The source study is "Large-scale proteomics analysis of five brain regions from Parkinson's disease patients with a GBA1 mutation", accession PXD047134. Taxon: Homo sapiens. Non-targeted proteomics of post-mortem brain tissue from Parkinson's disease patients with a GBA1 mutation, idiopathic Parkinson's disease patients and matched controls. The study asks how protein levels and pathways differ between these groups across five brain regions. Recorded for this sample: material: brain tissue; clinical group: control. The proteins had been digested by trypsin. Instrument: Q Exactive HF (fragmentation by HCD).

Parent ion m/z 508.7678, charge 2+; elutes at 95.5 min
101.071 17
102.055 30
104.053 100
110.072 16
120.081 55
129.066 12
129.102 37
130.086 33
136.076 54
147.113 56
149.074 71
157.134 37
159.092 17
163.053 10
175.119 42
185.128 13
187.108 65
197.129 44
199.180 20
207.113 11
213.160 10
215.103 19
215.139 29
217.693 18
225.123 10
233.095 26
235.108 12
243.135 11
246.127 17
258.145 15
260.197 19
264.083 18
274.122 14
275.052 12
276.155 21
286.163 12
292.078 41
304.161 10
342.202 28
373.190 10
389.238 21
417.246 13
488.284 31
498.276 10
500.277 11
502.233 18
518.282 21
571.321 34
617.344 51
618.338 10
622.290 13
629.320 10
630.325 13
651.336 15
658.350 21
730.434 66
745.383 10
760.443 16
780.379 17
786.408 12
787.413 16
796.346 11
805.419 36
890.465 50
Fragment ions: y1 at 147.113 | y5 at 617.344 | y1-H2O at 129.102 | y7 at 805.419 | y1-NH3 at 130.086 | imm E at 102.055 | y3 at 389.238 | y2 at 276.155 | y7-H2O at 787.413 | y2-H2O at 258.145
Candidate sequences:
  PNTSLDLEK 85%
Modifications: none
Chemical formula: C43H73N11O17
Matched intensity: 20%
Backbone bonds with an ion: 5 of 8
Order not shown by the fragments: P1-N2, T3-S4, L5-D6